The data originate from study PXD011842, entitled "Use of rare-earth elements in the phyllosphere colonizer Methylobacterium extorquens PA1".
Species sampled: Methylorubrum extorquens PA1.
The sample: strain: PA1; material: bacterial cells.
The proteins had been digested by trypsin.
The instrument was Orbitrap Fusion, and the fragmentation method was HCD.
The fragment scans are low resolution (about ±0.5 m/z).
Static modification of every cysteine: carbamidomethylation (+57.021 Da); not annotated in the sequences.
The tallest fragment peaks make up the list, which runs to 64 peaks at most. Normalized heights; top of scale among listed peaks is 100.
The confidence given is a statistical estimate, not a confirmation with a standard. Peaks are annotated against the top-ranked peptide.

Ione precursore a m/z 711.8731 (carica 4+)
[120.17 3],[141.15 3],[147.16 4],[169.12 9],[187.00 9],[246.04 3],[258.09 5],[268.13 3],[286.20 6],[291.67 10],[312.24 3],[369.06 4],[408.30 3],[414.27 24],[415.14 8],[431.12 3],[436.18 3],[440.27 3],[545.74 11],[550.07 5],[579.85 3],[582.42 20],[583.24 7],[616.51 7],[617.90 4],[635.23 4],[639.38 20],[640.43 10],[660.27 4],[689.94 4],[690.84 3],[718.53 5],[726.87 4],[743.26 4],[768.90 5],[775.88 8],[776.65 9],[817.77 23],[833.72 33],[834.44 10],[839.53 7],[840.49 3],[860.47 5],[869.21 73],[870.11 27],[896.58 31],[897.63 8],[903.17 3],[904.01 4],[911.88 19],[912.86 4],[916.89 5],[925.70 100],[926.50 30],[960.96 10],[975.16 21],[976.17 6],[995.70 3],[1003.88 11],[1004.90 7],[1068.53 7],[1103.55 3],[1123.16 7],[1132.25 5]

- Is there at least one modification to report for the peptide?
  No, none.

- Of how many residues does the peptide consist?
  The peptide is 28 residues long.

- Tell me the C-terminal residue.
  Lysine, K.

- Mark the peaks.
  y(1)+ +K	147.16
y(4)+ +PAV	414.27
y(6)+ +PA	582.42
y(6)++	291.67
y(9)+ +EAG	839.53
y(11)+ +VG	995.70
b(11)++	616.51
b(12)++ +F	689.94
b(13)++ +G	718.53
b(14)++ +D	775.88
b(15)++ +D	833.72
b(16)++ +A	869.21
b(17)++ +L	925.70
b(19)++ +VG	1003.88
b(22)++ +EAG	1132.25
y(7)+ or b(6)+	639.38
b(8)+ or y(10)+	896.58
y(20)++ or b(18)++	975.16
F immonium	120.17
y(4)+ iso1	415.14
y(6)+ iso1	583.24
y(9)+ iso1	840.49

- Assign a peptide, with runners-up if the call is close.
  LRQGLATRGDYFGDDALVGEAGPAPAVK
Assignment confidence: 0.99
Lower-ranked matches: -

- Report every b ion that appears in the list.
  b11, b12, b13, b14, b15, b16, b17, b19 and b22.